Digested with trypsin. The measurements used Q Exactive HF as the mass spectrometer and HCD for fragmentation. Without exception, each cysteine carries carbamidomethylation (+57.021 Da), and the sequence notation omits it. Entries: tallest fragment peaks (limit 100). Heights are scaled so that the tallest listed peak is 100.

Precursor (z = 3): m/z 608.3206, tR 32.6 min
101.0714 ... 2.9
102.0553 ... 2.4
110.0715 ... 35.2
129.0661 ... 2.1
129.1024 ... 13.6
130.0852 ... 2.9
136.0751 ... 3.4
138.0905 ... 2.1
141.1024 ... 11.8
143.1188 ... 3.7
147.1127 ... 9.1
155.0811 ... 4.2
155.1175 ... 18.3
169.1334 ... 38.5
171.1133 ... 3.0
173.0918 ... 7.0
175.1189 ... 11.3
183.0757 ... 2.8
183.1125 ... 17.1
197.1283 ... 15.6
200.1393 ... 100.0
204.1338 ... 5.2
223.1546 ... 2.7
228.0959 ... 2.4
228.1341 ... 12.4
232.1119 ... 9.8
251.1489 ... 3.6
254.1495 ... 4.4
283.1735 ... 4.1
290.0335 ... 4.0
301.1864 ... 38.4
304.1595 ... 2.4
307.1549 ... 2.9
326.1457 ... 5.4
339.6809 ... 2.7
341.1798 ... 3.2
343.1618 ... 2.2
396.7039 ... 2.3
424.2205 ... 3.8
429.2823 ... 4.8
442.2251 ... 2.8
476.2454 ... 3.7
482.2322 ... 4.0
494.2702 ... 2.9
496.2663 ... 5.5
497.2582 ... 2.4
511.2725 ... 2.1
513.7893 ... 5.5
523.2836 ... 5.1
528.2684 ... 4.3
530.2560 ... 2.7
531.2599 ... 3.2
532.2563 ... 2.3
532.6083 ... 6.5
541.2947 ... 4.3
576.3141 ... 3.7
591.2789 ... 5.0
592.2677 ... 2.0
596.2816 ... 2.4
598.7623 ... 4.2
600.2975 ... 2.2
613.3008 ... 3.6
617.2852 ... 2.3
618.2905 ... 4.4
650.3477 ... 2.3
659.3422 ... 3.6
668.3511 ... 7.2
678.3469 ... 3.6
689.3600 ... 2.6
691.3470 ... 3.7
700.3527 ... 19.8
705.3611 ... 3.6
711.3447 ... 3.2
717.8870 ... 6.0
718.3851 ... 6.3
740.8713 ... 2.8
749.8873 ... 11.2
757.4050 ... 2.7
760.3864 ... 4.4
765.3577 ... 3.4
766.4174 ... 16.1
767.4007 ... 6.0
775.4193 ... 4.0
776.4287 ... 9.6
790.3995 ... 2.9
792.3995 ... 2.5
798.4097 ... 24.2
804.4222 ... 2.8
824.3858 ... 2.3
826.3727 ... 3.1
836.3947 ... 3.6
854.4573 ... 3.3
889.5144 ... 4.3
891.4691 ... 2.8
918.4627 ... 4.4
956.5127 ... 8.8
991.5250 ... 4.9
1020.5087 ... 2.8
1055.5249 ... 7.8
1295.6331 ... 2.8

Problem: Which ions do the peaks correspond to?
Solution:
y1 147.11
y2 204.13
y3 301.19
y4 429.28
y5 576.31
y6 705.36
y7 804.42
y8 918.46
y9 1055.52
y9²⁺ 528.27
y13²⁺ 700.35
y14²⁺ 749.89
y15²⁺ 798.41
y15³⁺ 532.61
b2 228.13
y1-H2O 129.10
y1-NH3 130.09
y3-H2O 283.17
y9-CH4SO 991.53
y9-CH4SO²⁺ 496.27
y13-CH4SO²⁺ 668.35
y13-H2O²⁺ 691.35
y14-CH4SO²⁺ 717.89
y15-CH4SO²⁺ 766.42
a2 200.14
int PG 155.08
int PV-CO 169.13
int PV 197.13
int PVG 254.15
int PVGS 341.18
int NVE 343.16
int PVGSTV 541.29
imm E 102.06
imm H 110.07
y14-CH4SO²⁺+i 718.39

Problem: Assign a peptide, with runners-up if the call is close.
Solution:
1. NIPVGSTVHNVEM[Oxidation]KPGK	0.99